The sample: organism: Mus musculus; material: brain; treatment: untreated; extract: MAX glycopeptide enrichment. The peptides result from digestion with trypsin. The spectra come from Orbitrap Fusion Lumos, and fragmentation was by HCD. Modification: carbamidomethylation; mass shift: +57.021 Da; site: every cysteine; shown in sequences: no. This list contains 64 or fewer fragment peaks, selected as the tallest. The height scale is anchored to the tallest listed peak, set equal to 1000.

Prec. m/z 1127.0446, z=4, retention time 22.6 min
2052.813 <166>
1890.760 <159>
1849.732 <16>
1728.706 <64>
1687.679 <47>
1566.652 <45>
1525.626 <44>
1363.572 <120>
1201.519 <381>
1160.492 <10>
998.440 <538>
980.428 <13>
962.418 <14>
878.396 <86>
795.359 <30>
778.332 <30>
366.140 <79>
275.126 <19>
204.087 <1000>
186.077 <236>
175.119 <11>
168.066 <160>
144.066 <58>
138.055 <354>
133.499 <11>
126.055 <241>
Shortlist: none found
Measured neutral mass: 4504.149 Da